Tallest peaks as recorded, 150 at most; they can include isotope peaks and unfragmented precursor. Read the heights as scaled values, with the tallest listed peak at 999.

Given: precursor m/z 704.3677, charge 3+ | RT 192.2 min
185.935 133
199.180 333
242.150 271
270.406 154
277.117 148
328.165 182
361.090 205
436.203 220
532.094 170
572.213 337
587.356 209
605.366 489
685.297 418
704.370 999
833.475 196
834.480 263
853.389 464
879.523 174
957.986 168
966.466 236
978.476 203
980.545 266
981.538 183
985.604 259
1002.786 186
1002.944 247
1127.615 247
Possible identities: {"HSAEM(ox)LVSIFFEVPTFLK": "strong, 90%"}
Mods: oxidation on M5 | Matched intensity: 57% | Bond coverage: 7 of 17 | Species: Chlorobaculum tepidum | Precursor neutral mass: 2110.081 Da | Order not fixed by the main ion series: H1-M5, V7-S8, E12-V13, P14-K18
Annotation:
m/z 605.366: y5
m/z 833.475: y7
m/z 980.545: y8
m/z 1127.615: y9
m/z 572.213: b5
m/z 685.297: b6
m/z 436.203: b8(2+)
m/z 587.356: y5-18
m/z 853.389: b8-18
m/z 966.466: b9-18
m/z 704.370: prec(3+)
m/z 277.117: internal FE

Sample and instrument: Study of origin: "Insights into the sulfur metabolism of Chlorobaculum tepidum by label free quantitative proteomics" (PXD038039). Source organism: Chlorobaculum tepidum TLS. Sample conditions: material: whole cell lysate; time: 20 hours post incubation. The digestion used trypsin. Fragmentation = HCD.